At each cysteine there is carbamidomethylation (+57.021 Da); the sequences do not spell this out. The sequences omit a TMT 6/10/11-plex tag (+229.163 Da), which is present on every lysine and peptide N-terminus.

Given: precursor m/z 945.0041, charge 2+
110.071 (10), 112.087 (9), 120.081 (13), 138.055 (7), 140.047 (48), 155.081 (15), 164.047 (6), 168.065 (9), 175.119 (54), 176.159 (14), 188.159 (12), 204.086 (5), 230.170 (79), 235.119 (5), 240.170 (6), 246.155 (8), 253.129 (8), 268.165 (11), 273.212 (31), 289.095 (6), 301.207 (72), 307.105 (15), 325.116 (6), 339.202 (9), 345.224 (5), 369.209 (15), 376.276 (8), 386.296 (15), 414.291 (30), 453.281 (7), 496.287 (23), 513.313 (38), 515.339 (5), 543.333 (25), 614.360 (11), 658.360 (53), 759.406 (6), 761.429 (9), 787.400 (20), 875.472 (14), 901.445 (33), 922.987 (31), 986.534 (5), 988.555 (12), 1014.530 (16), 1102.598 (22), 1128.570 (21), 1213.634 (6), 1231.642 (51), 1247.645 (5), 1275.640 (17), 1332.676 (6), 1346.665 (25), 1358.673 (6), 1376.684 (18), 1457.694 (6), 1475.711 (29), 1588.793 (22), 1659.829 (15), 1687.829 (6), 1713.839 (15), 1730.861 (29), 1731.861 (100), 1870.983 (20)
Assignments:
175.119: y1+
246.155: y2+
513.313: y5+
614.360: y6+
761.429: y7+
875.472: y8+
988.555: y9+
1102.598: y10+
1231.642: y11+
1346.665: y12+
1475.711: y13+
1588.793: y14+
301.207: b1+
414.291: b2+
543.333: b3+
658.360: b4+
787.400: b5+
901.445: b6+
1014.530: b7+
1128.570: b8+
1275.640: b9+
1376.684: b10+
496.287: y5-NH3+
1213.634: y11-H2O+
1457.694: y13-H2O+
1358.673: b10-H2O+
273.212: a1+
386.296: a2+
515.339: a3+
759.406: a5+
986.534: a7+
1247.645: a9+
155.081: internal PG
268.165: internal PGI
339.202: internal PGIA
112.087: imm(R-NH3)
120.081: imm(F)
230.170: whole tag
Rank 1: AIEDENLNFTPGIAR (prob. 99%)
Mods: only the fixed ones; Chemical formula: C80[13C]4H134N21[15N]O27; Mass error: +2.3 ppm; Explained intensity: 67%; Backbone bonds with an ion: 12 of 14; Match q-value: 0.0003; From protein: Uncharacterized protein (NEMVEDRAFT_v1g197490, A7RI76); Position in protein: 554-568; Stretches of unproven order: P11-I13

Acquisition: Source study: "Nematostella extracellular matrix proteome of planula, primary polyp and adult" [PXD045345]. Sample source (organism): Nematostella vectensis. The sample: material: decellularized mesoglea (extracellular matrix). Proteolysis was carried out with trypsin. Instrument for these spectra: Q Exactive.